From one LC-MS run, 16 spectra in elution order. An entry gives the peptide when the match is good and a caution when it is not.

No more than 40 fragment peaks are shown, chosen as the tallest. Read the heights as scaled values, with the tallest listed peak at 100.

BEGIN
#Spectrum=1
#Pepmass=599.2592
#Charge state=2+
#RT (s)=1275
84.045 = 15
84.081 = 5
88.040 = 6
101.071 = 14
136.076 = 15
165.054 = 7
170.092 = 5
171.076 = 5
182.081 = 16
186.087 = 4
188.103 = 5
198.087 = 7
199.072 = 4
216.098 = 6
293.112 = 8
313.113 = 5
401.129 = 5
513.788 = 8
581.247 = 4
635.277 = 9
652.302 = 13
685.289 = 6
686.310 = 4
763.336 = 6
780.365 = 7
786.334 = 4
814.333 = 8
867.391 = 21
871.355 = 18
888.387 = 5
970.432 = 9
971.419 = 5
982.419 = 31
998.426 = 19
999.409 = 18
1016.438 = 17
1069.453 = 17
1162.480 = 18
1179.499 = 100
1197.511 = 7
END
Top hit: QSDSQREGQY [very strong, 99%]
Explained intensity: 64%
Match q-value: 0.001
Source protein: Neuropilin-2 (NRP2, O60462)
Protein's organism: Homo sapiens
Peak identities: imm E-18 (84.05) | imm D (88.04) | a_1 (101.07) | imm Y (136.08) | y_1 (182.08) | int(GQ) (186.09) | a_2 (188.10) | b_2-18 (198.09) | b_2-17 (199.07) | b_2 (216.10) | y_2-17 (293.11) | b_3-18 (313.11) | b_4-17 (401.13) | y_5-17 (635.28) | y_5 (652.30) | b_6-17 (685.29) | y_6-17 (763.34) | y_6 (780.37) | b_7-17 (814.33) | y_7 (867.39) | b_8-17 (871.36) | b_8 (888.39) | y_8 (982.42) | b_9-18 (998.43) | b_9-17 (999.41) | b_9 (1016.44) | y_9 (1069.45) | precursor (1197.51)

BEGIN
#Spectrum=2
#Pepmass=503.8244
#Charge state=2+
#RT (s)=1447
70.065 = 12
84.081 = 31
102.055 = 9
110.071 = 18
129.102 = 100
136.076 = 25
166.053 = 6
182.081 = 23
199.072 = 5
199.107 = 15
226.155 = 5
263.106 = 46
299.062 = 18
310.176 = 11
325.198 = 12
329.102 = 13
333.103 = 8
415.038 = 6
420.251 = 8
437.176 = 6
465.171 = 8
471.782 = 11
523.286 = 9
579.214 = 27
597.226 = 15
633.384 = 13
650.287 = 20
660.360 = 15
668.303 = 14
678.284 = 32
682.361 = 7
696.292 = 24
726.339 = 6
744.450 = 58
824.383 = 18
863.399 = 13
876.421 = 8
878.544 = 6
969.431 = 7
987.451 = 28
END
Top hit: KPAKPQPKL [weak, 50%]; KRVTVLKY [very weak, 15%]
Peak identities (top candidate): imm P (70.07) | imm K-17 (84.08) | b_2 (226.16) | b_6-17 (633.38) | y_8 (878.54)

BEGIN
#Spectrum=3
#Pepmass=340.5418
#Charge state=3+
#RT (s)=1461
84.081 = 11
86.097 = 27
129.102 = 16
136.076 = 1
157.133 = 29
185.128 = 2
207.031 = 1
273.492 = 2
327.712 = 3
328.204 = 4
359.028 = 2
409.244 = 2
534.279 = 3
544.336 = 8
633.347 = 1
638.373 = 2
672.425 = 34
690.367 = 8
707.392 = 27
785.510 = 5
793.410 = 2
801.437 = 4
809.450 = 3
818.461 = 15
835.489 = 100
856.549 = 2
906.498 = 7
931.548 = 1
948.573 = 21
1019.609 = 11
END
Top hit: AIKGVGRRY [strong, 90%]
Explained intensity: 73%
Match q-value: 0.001
Source protein: Small ribosomal subunit protein uS13 (RPS18, P62269)
Protein's organism: Homo sapiens
Peak identities: imm K-17 (84.08) | imm L/I (86.10) | imm Y (136.08) | a_2 (157.13) | b_2 (185.13) | y_4-17 (534.28) | y_5-17 (633.35) | y_6-17 (690.37) | y_6 (707.39) | y_7-17 (818.46) | y_7 (835.49) | y_8-17 (931.55) | y_8 (948.57) | precursor (1019.61)

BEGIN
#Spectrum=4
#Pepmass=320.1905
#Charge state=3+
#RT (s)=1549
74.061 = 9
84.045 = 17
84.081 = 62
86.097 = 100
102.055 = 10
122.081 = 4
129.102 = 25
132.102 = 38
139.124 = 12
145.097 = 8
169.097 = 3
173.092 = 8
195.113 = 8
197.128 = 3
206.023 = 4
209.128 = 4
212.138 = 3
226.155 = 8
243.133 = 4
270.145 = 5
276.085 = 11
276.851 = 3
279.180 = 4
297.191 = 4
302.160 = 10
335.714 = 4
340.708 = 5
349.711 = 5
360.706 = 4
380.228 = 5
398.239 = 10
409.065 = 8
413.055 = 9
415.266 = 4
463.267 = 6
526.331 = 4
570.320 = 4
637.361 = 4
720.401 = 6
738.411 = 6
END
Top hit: KPATKTAEL [very strong, 99%]
Explained intensity: 70%
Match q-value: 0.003
Source protein: Protein SON (SON, P18583)
Protein's organism: Homo sapiens
Peak identities: imm T (74.06) | imm E-18 (84.05) | imm K-17 (84.08) | imm L/I (86.10) | imm E (102.06) | y_1 (132.10) | int(AT-28) (145.10) | int(PA) (169.10) | int(AT) (173.09) | b_2-17 (209.13) | b_2 (226.16) | y_2-18 (243.13) | int(PAT) (270.15) | b_3-18 (279.18) | b_3 (297.19) | b_7-18^2 (340.71) | b_7^2 (349.71) | b_4-18 (380.23) | b_4 (398.24) | b_5 (526.33) | int(PATKTA) (570.32)

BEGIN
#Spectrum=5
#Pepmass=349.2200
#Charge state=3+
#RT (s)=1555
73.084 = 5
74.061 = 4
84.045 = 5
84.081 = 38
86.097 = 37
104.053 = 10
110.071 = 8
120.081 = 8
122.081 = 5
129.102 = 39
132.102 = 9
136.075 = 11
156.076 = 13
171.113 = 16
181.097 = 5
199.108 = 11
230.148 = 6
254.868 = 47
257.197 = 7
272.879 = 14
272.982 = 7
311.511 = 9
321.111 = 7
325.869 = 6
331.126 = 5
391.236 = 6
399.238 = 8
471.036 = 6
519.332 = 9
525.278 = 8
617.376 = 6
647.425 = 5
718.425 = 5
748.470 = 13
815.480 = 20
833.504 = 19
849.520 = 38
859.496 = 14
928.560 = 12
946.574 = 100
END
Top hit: VPTTKKKML [very strong, 99%]
Explained intensity: 47%
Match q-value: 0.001
Source protein: Helicase-like transcription factor (HLTF, Q14527)
Protein's organism: Homo sapiens
Peak identities: imm T (74.06) | imm K-17 (84.08) | imm L/I (86.10) | imm M (104.05) | y_1 (132.10) | y_3 (391.24) | y_4 (519.33) | y_5 (647.43) | y_6 (748.47) | y_7 (849.52) | y_8-18 (928.56) | y_8 (946.57)

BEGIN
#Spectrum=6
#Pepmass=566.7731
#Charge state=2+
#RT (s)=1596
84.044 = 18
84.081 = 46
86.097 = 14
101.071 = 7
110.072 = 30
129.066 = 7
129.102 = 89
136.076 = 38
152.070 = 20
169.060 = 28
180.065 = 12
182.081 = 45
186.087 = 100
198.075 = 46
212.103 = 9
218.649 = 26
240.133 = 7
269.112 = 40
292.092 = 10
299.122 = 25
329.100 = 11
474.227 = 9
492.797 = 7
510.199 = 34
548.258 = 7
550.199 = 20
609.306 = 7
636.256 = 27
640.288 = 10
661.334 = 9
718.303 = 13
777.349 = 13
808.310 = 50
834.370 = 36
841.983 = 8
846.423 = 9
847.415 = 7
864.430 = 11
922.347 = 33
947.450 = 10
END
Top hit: GQLGHGDKASY [very strong, 99%]
Explained intensity: 49%
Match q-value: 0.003
Source protein: Serine/threonine-protein kinase Nek9 (NEK9, Q8TD19)
Protein's organism: Homo sapiens
Peak identities: imm Q-17 (84.04) | imm K-17 (84.08) | imm L/I (86.10) | imm Q (101.07) | imm H (110.07) | imm Y (136.08) | b_2-17 (169.06) | y_1 (182.08) | b_2 (186.09) | y_2 (269.11) | y_9^2 (474.23) | y_6 (640.29) | y_7 (777.35) | y_8 (834.37) | b_9-18 (846.42) | b_9 (864.43) | y_9 (947.45)

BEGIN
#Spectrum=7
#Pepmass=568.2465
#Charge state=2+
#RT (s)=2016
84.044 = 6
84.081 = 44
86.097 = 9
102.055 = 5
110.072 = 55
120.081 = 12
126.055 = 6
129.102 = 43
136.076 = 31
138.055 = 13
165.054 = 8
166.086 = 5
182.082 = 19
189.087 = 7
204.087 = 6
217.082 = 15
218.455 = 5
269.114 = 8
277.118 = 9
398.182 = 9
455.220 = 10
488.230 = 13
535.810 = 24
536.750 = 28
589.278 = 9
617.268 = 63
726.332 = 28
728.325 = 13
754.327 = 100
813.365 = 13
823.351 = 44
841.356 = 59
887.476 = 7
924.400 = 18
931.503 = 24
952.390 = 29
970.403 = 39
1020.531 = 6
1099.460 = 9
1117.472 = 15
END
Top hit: RMAEEHSEF [very strong, 99%]
Explained intensity: 59%
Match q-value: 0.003
Source protein: Uridine 5'-monophosphate synthase (UMPS, P11172)
Protein's organism: Homo sapiens
Peak identities: imm E-18 (84.04) | imm E (102.06) | imm H (110.07) | imm F (120.08) | y_1 (166.09) | int(SE-28) (189.09) | int(SE) (217.08) | y_2-18 (277.12) | b_4 (488.23) | a_5 (589.28) | b_5 (617.27) | a_6 (726.33) | b_6 (754.33) | a_7 (813.37) | b_7-18 (823.35) | b_7 (841.36) | b_8-18 (952.39) | b_8 (970.40)

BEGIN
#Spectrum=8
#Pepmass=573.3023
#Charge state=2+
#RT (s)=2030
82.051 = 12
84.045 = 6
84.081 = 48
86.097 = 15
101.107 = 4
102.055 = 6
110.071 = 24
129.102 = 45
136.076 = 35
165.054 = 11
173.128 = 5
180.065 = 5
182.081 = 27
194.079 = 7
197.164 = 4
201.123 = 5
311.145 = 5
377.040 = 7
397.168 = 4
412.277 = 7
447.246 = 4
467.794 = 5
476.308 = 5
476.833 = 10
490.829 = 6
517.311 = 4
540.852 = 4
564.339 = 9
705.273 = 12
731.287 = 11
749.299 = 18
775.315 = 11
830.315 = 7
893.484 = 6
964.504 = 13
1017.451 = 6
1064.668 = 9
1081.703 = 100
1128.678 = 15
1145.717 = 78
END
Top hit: KIIHTGENAY [weak, 60%]
Peak identities: imm E-18 (84.05) | imm K-17 (84.08) | imm L/I (86.10) | a_1 (101.11) | imm E (102.06) | imm H (110.07) | imm Y (136.08) | y_1 (182.08) | b_8^2 (447.25) | b_8 (893.48) | b_9 (964.50)

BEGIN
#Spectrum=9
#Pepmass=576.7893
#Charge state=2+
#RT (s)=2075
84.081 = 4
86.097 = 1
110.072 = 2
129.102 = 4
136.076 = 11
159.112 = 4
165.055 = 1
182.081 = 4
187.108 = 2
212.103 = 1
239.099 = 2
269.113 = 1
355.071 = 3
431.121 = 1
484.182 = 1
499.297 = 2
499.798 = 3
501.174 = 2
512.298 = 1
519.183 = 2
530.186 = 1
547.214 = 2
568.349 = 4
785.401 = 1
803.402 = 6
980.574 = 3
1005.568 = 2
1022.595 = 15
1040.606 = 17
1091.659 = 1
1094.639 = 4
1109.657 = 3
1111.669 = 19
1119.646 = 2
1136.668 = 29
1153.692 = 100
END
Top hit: SVYPKTHTGY [strong, 90%]
Explained intensity: 14%
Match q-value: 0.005
Source protein: Zinc finger protein 473 (ZNF473, Q8WTR7)
Protein's organism: Homo sapiens
Peak identities: imm K-17 (84.08) | imm H (110.07) | imm Y (136.08) | a_2 (159.11) | y_1 (182.08) | b_2 (187.11) | y_2 (239.10) | y_7-18 (785.40) | y_7 (803.40)

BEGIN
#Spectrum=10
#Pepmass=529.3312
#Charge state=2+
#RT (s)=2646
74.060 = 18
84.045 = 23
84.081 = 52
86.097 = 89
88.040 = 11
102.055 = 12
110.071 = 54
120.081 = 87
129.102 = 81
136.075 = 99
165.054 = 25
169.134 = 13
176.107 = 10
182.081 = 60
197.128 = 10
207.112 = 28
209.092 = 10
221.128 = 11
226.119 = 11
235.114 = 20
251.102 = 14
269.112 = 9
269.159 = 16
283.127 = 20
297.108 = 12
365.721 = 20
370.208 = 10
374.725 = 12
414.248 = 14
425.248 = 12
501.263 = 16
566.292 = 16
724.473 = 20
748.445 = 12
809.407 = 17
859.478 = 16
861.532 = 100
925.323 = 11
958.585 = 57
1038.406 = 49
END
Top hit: VPHKIITHL [very strong, 99%]
Explained intensity: 37%
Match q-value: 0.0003
Source protein: Metaxin-1 (MTX1, Q13505)
Protein's organism: Homo sapiens
Peak identities: imm T (74.06) | imm K-17 (84.08) | imm L/I (86.10) | imm H (110.07) | a_2 (169.13) | b_2 (197.13) | y_2 (269.16) | y_3 (370.21) | y_6 (724.47) | y_7 (861.53) | y_8 (958.59)

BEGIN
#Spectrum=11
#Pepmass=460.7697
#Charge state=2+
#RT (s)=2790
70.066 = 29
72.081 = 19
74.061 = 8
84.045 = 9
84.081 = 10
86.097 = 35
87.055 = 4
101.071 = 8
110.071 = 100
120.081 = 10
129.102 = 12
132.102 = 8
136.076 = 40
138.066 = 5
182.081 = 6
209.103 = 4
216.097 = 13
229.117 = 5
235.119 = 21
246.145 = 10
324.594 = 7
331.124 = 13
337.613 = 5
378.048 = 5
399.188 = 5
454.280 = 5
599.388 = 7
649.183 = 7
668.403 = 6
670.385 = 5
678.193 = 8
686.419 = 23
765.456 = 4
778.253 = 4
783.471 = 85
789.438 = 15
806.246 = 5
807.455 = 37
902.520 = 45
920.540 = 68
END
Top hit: HPSIRPTL [very strong, 98%]
Explained intensity: 49%
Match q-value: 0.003
Source protein: Electron transfer flavoprotein-ubiquinone oxidoreductase, mitochondrial (ETFDH, Q16134)
Protein's organism: Homo sapiens
Peak identities: imm P (70.07) | imm T (74.06) | imm L/I (86.10) | imm H (110.07) | y_1 (132.10) | b_2 (235.12) | int(PSIR) (454.28) | y_5 (599.39) | y_6-18 (668.40) | b_6-18 (670.39) | y_6 (686.42) | y_7-18 (765.46) | y_7 (783.47) | b_7 (789.44)

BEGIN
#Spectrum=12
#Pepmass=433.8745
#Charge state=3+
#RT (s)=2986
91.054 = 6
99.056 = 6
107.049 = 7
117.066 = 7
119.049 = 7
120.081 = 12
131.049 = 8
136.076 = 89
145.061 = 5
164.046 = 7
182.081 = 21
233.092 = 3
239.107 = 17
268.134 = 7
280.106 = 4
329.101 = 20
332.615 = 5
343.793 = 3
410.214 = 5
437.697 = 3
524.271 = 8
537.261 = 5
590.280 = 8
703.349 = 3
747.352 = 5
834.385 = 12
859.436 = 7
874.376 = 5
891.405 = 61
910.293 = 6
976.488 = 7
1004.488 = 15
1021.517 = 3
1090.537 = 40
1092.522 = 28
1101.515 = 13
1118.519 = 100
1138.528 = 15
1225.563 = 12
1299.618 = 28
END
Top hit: GSDRFGRDLNY [strong, 90%]
Explained intensity: 65%
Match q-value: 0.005
Peak identities: a_2 (117.07) | imm F (120.08) | imm Y (136.08) | b_2 (145.06) | y_1 (182.08) | b_8-17^2 (437.70) | b_8-17 (874.38) | b_8 (891.41) | a_9 (976.49) | b_9 (1004.49) | a_10 (1090.54) | b_10-17 (1101.52) | b_10 (1118.52) | y_9-17 (1138.53) | y_10-17 (1225.56)

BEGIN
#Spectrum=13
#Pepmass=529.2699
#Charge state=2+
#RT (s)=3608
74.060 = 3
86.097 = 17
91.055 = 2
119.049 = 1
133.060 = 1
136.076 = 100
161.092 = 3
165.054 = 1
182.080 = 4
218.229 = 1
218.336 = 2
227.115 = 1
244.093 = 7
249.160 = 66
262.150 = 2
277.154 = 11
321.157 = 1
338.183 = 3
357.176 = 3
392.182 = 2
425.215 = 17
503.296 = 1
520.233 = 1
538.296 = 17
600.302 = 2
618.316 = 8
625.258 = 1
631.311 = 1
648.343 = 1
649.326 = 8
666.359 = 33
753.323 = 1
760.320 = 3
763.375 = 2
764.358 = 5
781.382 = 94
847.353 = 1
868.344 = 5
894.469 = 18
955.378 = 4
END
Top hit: YLDQISRY [very strong, 99%]
Explained intensity: 90%
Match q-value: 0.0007
Source protein: Proteasome activator complex subunit 3 (PSME3, P61289)
Protein's organism: Homo sapiens
Peak identities: imm L/I (86.10) | imm Y (136.08) | y_1 (182.08) | int(DQ) (244.09) | a_2 (249.16) | b_2 (277.15) | y_2-17 (321.16) | y_2 (338.18) | int(LDQ) (357.18) | b_3 (392.18) | y_3 (425.22) | b_4 (520.23) | y_4 (538.30) | y_5-18 (648.34) | y_5-17 (649.33) | y_5 (666.36) | y_6-18 (763.38) | y_6-17 (764.36) | y_6 (781.38) | y_7 (894.47)

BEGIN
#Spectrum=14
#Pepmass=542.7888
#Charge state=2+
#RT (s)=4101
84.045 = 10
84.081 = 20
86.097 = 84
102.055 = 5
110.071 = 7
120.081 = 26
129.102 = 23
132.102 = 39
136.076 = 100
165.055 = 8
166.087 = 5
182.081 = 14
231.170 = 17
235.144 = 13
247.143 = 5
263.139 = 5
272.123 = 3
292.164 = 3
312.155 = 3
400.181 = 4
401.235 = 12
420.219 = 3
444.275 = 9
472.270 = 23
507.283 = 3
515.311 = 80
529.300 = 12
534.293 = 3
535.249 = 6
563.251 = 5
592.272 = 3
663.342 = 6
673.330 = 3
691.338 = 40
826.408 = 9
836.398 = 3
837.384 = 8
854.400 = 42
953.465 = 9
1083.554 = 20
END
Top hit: KYQDGVYVL [very strong, 99%]
Explained intensity: 62%
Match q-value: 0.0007
Source protein: Protein SERAC1 (SERAC1, Q96JX3)
Protein's organism: Homo sapiens
Peak identities: imm Q-17 (84.05) | imm K-17 (84.08) | imm L/I (86.10) | y_1 (132.10) | imm Y (136.08) | y_2 (231.17) | int(VY-28) (235.14) | int(VY) (263.14) | int(DGV) (272.12) | b_2 (292.16) | int(QDGV) (400.18) | b_3 (420.22) | b_4 (535.25) | b_5 (592.27) | a_6 (663.34) | b_6-18 (673.33) | b_6 (691.34) | a_7 (826.41) | b_7-18 (836.40) | b_7-17 (837.38) | b_7 (854.40) | b_8 (953.47)

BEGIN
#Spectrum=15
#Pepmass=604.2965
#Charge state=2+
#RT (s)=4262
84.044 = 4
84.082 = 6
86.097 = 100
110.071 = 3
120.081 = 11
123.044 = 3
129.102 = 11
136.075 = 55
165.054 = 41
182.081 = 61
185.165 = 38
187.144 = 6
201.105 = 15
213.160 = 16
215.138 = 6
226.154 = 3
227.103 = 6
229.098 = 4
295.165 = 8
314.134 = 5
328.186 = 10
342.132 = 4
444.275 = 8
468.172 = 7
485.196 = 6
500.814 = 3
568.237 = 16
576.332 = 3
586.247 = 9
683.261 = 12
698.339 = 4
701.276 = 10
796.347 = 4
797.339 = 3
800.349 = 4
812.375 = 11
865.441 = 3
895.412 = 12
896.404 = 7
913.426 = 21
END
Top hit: VIDPESGNTLY [very strong, 99%]
Explained intensity: 70%
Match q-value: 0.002
Source protein: 5'-AMP-activated protein kinase subunit gamma-1 (PRKAG1, P54619)
Protein's organism: Homo sapiens
Peak identities: imm E-18 (84.04) | imm L/I (86.10) | imm Y (136.08) | y_1 (182.08) | a_2 (185.17) | int(TL-28) (187.14) | b_2 (213.16) | int(TL) (215.14) | int(PE) (227.10) | y_2 (295.17) | int(PES) (314.13) | b_3 (328.19) | int(DPE) (342.13) | int(PESGN) (485.20) | int(PESGNT) (586.25) | b_7 (698.34) | b_8 (812.38) | b_9-18 (895.41) | b_9-17 (896.40) | b_9 (913.43)

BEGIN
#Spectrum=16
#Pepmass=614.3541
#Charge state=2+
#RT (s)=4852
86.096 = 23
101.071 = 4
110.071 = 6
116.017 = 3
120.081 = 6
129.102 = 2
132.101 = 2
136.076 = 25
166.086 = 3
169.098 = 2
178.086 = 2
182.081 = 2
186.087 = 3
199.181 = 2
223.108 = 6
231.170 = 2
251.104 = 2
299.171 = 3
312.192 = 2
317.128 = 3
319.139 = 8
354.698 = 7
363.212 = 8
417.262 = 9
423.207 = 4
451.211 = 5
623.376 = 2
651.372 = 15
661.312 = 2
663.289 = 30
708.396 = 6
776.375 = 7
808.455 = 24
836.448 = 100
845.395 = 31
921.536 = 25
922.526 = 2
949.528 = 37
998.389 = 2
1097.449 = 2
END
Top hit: RFLPHGQLLF [very strong, 99%]
Explained intensity: 64%
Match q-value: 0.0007
Source protein: AP-5 complex subunit sigma-1 (AP5S1, Q9NUS5)
Protein's organism: Homo sapiens
Peak identities: imm L/I (86.10) | imm Q (101.07) | imm H (110.07) | imm F (120.08) | y_1 (166.09) | int(GQ) (186.09) | int(GQL) (299.17) | b_6^2 (354.70) | b_3 (417.26) | a_5 (623.38) | b_5 (651.37) | b_6 (708.40) | a_7 (808.46) | b_7 (836.45) | a_8 (921.54) | b_8 (949.53)

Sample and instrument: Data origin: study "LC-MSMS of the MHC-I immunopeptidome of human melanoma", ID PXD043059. organism=Homo sapiens. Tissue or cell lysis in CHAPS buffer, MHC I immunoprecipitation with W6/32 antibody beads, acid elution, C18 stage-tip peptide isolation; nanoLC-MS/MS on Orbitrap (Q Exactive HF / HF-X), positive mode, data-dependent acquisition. Experimental condition: extract: MHC class I immunoprecipitated peptides. Enzyme: none (no digestion step).